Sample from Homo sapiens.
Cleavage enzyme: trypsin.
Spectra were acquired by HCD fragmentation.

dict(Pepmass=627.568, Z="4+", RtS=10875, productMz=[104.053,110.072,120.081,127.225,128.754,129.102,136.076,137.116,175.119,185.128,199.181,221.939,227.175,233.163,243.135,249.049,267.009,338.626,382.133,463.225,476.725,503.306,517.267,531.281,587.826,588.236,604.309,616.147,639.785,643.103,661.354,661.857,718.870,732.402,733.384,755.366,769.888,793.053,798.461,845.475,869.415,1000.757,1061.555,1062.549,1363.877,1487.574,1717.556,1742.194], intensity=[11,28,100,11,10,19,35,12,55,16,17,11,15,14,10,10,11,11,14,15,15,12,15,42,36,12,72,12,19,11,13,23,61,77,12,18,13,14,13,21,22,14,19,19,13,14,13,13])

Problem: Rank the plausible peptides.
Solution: LN(deam)EHFLNTTDFLDTIKSNLDR
Estimated confidence: 0.90
Close rivals: LNEHFLN(deam)TTDFLDTIKSNLDR (0.10)

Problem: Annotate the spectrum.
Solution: 175.119 (y1) | 517.267 (y4) | 604.309 (y5) | 732.402 (y6) | 845.475 (y7) | 1061.555 (y9) | 531.281 (y9^2) | 587.826 (y10^2) | 661.354 (y11^2) | 718.870 (y12^2) | 755.366 (b6) | 869.415 (b7) | 476.725 (b8-H2O^2) | 382.133 (N(deam)EH internal) | 110.072 (H immonium) | 120.081 (F immonium) | 1062.549 (y9 isotope)

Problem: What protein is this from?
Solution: Isocitrate dehydrogenase [NADP], mitochondrial (IDH2, P48735), residues 427 to 447.

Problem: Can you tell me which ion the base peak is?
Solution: The peak at m/z 120.081 comes from F immonium, that is, the immonium ion of phenylalanine.

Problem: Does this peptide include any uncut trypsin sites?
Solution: Number missed: 1, directly after K16.

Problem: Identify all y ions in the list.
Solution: y1, y4, y5, y6, y7, y9, y10, y11 and y12.